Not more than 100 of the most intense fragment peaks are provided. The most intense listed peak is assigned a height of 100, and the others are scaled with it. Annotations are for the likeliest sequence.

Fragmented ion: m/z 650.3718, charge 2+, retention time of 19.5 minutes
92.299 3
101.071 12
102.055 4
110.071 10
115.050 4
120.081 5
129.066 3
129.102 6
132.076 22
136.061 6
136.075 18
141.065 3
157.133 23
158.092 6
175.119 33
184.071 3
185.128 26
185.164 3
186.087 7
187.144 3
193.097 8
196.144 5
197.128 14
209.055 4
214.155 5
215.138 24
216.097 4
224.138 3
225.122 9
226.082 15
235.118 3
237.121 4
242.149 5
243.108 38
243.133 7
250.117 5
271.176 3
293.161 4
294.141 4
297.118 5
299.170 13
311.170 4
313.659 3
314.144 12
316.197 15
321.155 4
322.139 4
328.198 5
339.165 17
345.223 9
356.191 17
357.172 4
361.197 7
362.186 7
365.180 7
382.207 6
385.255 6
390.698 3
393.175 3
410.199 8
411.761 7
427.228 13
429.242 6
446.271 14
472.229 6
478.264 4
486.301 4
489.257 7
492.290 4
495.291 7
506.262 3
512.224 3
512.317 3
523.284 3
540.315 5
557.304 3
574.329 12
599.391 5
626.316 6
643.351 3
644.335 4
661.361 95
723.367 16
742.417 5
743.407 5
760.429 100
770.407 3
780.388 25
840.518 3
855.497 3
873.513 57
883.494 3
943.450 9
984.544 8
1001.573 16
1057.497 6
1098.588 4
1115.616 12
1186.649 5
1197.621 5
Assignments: 760.429 y7; 661.361 y6; 873.513 y8; 243.108 NQ internal; 175.119 y1; 185.128 b2; 157.133 a2; 356.191 NQL internal; 1001.573 y9; 446.271 y4; 299.170 b3; 427.228 b4; 101.071 Q immonium; 314.144 ANQ internal; 574.329 y5; 1115.616 y10; 345.223 y3; 410.199 b4-NH3; 984.544 y9-NH3; 186.087 AN internal; 158.092 y1-NH3; 429.242 y4-NH3; 328.198 y3-NH3; 1186.649 y11; 540.315 b5; 743.407 y7-NH3; 742.417 y7-H2O; 214.155 QL-CO internal; 242.149 QL internal; 644.335 y6-NH3; 1098.588 y10-NH3; 216.097 SQ internal; 557.304 y5-NH3; 512.317 a5; 643.351 y6-H2O; 855.497 y8-H2O; 523.284 b5-NH3; 271.176 a3
Suggested sequence: LANQLVSQTGLR (99%)
Elemental formula: C55H98N18O18 | Mass error: -1.2 ppm | Explained intensity: 59% | Bonds covered: 10 of 11 | Measured neutral mass: 1298.729 Da | Order not shown by the fragments: G10-L11
Looks chimeric with: ELNYGPHQWR, 2+, precursor 650.32. Ions: 243.133 b2; 361.197 y2; 489.257 y3; 626.316 y4; 723.367 y5; 780.388 y6; 943.450 y7; 1057.497 y8

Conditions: Proteolysis was carried out with trypsin. Peptides were fragmented with HCD.